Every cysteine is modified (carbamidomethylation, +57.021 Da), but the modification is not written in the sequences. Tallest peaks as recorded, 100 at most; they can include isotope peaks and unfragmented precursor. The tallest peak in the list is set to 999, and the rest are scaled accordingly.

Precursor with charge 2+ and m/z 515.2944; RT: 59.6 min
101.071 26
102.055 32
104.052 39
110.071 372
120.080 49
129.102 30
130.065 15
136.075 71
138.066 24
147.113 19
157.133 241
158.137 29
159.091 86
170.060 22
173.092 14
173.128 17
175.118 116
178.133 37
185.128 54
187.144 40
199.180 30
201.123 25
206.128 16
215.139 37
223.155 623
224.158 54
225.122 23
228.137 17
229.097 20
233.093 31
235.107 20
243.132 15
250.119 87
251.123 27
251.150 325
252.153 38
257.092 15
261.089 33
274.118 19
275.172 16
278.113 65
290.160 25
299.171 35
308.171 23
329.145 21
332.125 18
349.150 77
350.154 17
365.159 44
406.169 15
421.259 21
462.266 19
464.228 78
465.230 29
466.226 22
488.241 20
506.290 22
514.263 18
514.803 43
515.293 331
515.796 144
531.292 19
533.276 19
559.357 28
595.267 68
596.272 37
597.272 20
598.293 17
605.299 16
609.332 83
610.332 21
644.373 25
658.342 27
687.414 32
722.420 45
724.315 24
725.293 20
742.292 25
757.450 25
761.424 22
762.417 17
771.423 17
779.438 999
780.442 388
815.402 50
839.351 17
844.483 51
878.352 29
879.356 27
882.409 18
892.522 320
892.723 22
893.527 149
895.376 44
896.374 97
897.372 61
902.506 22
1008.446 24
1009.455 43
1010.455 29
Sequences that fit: {"HIGLFSSLR": "99%"}
PTMs: none; Calculated monoisotopic mass: 1028.5767 Da; Precursor mass error: -2.4 ppm; Matched intensity: 62%; Taxon: Homo sapiens
Peaks accounted for: 779.438 y7+, 223.155 a2+, 780.442 y7+ isotope, 110.071 immonium H, 515.293 precursor++, 251.150 b2+, 892.522 y8+, 893.527 y8+ isotope, 515.796 precursor++ isotope, 175.118 y1+, 609.332 y5+, 224.158 a2+ isotope, 120.080 immonium F, 722.420 y6+, 252.153 b2+ isotope, 201.123 int(SL), 290.160 b3-H2O+, 308.171 b3+, 761.424 y7-H2O+, 506.290 precursor-H2O++, 610.332 y5+ isotope, 421.259 b4+, 235.107 int(FS), 462.266 y4+, 762.417 y7-NH3+, 173.128 int(SL-CO)

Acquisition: The sample analysed here came from Homo sapiens. The sample: material: retinal pigment epithelium, organelle-enriched fraction; clinical group: no AMD (Minnesota Grading System stage 1). The proteins underwent trypsin digestion. Data were collected on Orbitrap Fusion Lumos.